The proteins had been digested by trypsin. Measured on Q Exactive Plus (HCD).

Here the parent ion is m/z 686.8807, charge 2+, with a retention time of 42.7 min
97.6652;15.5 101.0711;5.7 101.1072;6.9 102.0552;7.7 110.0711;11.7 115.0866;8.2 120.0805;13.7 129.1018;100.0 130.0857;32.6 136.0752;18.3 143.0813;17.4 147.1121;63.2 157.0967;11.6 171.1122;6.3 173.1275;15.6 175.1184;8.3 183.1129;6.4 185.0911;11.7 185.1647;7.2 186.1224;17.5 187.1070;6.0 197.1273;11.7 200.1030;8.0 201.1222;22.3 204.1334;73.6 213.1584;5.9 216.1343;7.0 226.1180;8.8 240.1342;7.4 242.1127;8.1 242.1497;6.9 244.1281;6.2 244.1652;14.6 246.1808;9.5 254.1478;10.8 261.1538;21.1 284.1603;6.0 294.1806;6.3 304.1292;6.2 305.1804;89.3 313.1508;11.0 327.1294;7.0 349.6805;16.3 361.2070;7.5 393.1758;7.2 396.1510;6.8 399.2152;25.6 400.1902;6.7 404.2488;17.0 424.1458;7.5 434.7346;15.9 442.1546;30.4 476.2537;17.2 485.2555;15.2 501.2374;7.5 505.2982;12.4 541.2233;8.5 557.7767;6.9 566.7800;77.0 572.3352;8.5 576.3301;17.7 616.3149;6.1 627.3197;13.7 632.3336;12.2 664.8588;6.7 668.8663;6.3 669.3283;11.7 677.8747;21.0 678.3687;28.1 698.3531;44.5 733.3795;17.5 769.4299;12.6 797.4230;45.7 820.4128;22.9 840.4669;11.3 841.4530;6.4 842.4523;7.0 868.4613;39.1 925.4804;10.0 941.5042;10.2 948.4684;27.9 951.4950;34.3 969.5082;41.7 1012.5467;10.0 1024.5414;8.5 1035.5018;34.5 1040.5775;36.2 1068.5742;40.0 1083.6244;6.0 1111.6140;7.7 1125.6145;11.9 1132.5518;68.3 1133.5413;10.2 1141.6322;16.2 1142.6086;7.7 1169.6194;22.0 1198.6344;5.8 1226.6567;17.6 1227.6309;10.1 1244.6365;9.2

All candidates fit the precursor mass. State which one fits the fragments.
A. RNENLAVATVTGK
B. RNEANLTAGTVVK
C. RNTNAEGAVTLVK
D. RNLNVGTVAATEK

Result: A, RNENLAVATVTGK. The number of matched b and y ions is 19 for A, 6 for B, 3 for C and 2 for D.

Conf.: high, 99%
Fragment annotation:
m/z 101.1072: K immonium
m/z 102.0552: E immonium
m/z 129.1018: y1-H2O
m/z 130.0857: y1-NH3
m/z 147.1121: y1
m/z 171.1122: int(AV)
m/z 173.1275: int(TV-CO)
m/z 183.1129: int(TV-H2O)
m/z 186.1224: y2-H2O
m/z 187.1070: y2-NH3
m/z 201.1222: int(TV)
m/z 204.1334: y2
m/z 242.1497: int(AVA)
m/z 305.1804: y3
m/z 349.6805: b6 2+
m/z 399.2152: b7 2+
m/z 400.1902: b3
m/z 404.2488: y4
m/z 434.7346: b8 2+
m/z 476.2537: b9-H2O 2+
m/z 485.2555: b9 2+
m/z 505.2982: y5
m/z 576.3301: y6
m/z 627.3197: b5
m/z 677.8747: precursor-H2O 2+
m/z 678.3687: precursor-NH3 2+
m/z 698.3531: b6
m/z 769.4299: a7
m/z 797.4230: b7
m/z 840.4669: a8
m/z 868.4613: b8
m/z 951.4950: b9-H2O
m/z 969.5082: b9
m/z 1040.5775: a10
m/z 1068.5742: b10
m/z 1141.6322: a11
m/z 1169.6194: b11
m/z 1198.6344: y12-H2O
m/z 1226.6567: b12